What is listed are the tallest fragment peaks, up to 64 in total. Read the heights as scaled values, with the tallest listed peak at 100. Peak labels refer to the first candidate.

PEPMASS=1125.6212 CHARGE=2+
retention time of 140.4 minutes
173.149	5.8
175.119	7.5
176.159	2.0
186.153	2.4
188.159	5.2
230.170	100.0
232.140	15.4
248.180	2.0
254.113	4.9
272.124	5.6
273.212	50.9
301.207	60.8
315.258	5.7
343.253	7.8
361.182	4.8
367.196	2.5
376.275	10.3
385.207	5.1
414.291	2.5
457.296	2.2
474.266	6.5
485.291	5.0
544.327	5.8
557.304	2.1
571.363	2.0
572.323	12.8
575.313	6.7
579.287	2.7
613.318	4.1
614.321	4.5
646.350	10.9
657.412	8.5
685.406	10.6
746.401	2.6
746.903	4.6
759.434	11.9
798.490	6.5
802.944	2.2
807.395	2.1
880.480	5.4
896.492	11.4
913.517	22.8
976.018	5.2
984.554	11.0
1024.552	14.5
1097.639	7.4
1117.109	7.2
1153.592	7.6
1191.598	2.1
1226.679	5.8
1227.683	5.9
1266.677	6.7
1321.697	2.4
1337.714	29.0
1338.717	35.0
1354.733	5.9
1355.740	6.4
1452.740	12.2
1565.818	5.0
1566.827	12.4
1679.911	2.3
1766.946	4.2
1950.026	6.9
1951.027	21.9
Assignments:
| m/z | ion |
|---|---|
| 175.12 | y1 |
| 232.14 | y2 |
| 361.18 | y3 |
| 474.27 | y4 |
| 575.31 | y5 |
| 646.35 | y6 |
| 759.43 | y7 |
| 896.49 | y8 |
| 1024.55 | y9 |
| 1153.59 | y10 |
| 1266.68 | y11 |
| 1337.71 | y12 |
| 1452.74 | y13 |
| 1565.82 | y14 |
| 1950.03 | y18 |
| 301.21 | b1 |
| 485.29 | b3 |
| 572.32 | b4 |
| 685.41 | b5 |
| 798.49 | b6 |
| 913.52 | b7 |
| 984.55 | b8 |
| 1097.64 | b9 |
| 1226.68 | b10 |
| 1354.73 | b11 |
| 746.40 | b12^2 |
| 802.94 | b13^2 |
| 557.30 | y5-H2O |
| 880.48 | b15-NH3^2 |
| 273.21 | a1 |
| 457.30 | a3 |
| 544.33 | a4 |
| 657.41 | a5 |
| 1117.11 | precursor-NH3^2 |
| 254.11 | int PSS-H2O |
| 272.12 | int PSS |
| 385.21 | int PSSL |
| 613.32 | int PSSLLD |
| 230.17 | tag ion |
| 746.90 | b12^2 iso1 |
| 1227.68 | b10 iso1 |
| 1338.72 | y12 iso1 |
| 1355.74 | b11 iso1 |
Match: [TMT6plex]-APSSLLDALEQHLATLEGR, high, 99%
Modified residues: a TMT 6/10/11-plex tag on the N-terminus
Precursor mass error: +2.7 ppm
Intensity explained: 84%
Cleavages seen: 17 of 18
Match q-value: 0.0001
Measured neutral mass: 2249.228 Da
Order not fixed by the main ion series: P2-S3

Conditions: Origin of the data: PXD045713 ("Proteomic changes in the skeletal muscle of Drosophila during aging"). The sample was prepared from Drosophila melanogaster. Sample conditions: run type: fraction series; strain: w1118; material: thorax (skeletal muscle), male; mixed conditions: age 1 week and 8 weeks; fraction: 6. Enzymatic digestion was performed using trypsin. How were the spectra acquired? On Orbitrap Fusion, using HCD.